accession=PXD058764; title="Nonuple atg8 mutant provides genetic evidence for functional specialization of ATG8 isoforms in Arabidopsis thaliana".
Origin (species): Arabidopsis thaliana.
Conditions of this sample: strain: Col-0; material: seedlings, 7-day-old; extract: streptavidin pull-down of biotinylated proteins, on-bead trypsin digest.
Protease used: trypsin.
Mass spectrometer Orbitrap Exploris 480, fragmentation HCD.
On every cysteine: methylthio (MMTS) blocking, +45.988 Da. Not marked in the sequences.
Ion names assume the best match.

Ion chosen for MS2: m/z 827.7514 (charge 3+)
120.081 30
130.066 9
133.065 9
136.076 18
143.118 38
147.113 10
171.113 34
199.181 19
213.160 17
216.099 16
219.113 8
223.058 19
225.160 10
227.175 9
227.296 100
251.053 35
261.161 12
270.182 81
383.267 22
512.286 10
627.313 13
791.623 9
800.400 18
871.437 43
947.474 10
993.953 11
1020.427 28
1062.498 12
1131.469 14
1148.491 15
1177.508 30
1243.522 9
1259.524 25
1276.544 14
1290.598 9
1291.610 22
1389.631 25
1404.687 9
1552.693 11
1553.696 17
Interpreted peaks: 147.113: y1 | 512.286: y4 | 627.313: y5 | 871.437: y7 | 1020.427: y8 | 1148.491: y9 | 1276.544: y10 | 1389.631: y11 | 1552.693: y12 | 171.113: b2 | 270.182: b3 | 383.267: b4 | 1131.469: y9-NH3 | 1259.524: y10-NH3 | 143.118: a2 | 199.181: LI-CO internal | 213.160: LV internal | 216.099: SQ internal | 219.113: AF internal | 227.175: LI internal | 120.081: F immonium | 136.076: Y immonium | 1553.696: y12+i
Sequence: GLVLIAFSQYLQQCPFDEHVK
Chance of being right: 99%
Modified residues: only the fixed ones
Chemical formula: C114H173N27O31S2
Precursor error: +3.7 ppm
Bond coverage: 12 of 20
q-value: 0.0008
From protein: Albumin (ALB, P02769)
Species: Bos taurus